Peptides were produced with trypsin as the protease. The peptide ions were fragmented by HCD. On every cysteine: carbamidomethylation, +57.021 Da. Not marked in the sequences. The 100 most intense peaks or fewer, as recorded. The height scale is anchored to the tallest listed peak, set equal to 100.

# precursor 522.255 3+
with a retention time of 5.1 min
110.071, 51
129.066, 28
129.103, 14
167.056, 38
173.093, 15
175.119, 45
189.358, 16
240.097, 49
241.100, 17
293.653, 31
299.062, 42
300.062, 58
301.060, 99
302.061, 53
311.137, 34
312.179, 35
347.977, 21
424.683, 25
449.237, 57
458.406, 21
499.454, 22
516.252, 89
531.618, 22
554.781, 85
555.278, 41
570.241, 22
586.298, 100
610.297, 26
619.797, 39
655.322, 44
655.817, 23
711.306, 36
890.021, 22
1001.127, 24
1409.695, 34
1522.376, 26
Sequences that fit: {"QQAESGQHIHHHR": "90%"}
Modified residues: none
Molecular formula: C64H97N27O20
Cleavages seen: 5 of 12
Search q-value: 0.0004
Observed mass: 1563.743 Da
Residues the ladder does not order: Q1-E4, S5-I9
Fragment matches:
586.30: y4
516.25: p-18(3+)
554.78: y9(2+)
449.24: y3
110.07: immonium H
240.10: b2-17
175.12: y1
555.28: y9(2+) 13C
711.31: b7-18
312.18: y2
311.14: b3-17
293.65: y4(2+)
610.30: y10-18(2+)
424.68: b8-18(2+)
241.10: b2-17 13C